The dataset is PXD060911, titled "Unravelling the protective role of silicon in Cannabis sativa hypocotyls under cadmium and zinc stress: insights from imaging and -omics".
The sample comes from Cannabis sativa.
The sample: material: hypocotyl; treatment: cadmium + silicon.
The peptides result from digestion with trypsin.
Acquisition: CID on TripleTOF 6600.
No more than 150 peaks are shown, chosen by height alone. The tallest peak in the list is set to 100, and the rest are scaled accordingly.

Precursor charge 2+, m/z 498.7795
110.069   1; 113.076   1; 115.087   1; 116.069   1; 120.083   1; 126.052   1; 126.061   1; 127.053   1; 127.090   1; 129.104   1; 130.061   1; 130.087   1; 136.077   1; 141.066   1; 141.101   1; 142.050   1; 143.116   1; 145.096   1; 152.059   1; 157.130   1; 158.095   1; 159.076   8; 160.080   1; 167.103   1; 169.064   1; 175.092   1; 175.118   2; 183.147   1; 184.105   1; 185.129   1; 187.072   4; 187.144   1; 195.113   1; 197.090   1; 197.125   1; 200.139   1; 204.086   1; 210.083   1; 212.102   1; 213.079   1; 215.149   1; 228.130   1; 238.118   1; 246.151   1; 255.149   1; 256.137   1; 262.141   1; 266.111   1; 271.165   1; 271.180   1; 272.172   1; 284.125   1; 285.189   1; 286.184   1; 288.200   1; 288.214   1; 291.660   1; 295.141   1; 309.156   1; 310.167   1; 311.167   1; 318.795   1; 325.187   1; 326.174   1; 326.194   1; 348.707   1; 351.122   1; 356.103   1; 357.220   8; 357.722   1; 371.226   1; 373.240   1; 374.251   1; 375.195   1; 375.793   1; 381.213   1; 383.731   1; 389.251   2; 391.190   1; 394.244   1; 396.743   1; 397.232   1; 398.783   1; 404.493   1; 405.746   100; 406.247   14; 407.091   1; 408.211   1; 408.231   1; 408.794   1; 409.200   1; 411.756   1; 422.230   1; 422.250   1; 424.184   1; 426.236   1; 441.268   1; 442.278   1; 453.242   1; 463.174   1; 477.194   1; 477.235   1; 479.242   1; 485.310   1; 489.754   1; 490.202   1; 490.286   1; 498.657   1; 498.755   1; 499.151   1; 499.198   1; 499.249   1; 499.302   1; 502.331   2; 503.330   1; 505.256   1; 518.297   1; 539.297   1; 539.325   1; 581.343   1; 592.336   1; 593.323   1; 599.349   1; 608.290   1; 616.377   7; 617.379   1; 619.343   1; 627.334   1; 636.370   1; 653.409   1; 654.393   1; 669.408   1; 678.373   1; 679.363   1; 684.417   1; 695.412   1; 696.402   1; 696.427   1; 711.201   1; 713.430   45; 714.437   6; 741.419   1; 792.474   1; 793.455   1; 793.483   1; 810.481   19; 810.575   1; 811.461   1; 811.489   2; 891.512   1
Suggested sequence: DAPPNLTLR (confident, 99%)
PTMs: none; Precursor error: +4.5 ppm; Matched intensity: 92%; Backbone bonds with an ion: 8 of 8; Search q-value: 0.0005; Protein: Peroxidase (LOC115708240, A0A803QU24); Species: Cannabis sativa; Observed mass: 995.544 Da; Order not fixed by the main ion series: none
Annotation: [(158.095, "y1-17"), (159.076, "a2"), (160.080, "a2 13C"), (175.118, "y1"), (187.072, "b2"), (195.113, "internal-PP"), (212.102, "internal-PN"), (266.111, "b3-18"), (271.180, "y2-17"), (284.125, "b3"), (288.200, "y2"), (309.156, "internal-PPN"), (325.187, "internal-PNL"), (348.707, "y6-17^2"), (357.220, "y6^2"), (357.722, "y6^2 13C"), (389.251, "y3"), (396.743, "y7-18^2"), (397.232, "y7-17^2"), (405.746, "y7^2"), (406.247, "y7^2 13C"), (426.236, "internal-PNLT"), (441.268, "y8^2"), (485.310, "y4-17"), (502.331, "y4"), (503.330, "y4 13C"), (599.349, "y5-17"), (616.377, "y5"), (617.379, "y5 13C"), (636.370, "internal-PPNLTL"), (695.412, "y6-18"), (696.402, "y6-17"), (713.430, "y6"), (714.437, "y6 13C"), (792.474, "y7-18"), (793.455, "y7-17"), (793.483, "y7-18 13C"), (810.481, "y7"), (811.489, "y7 13C")]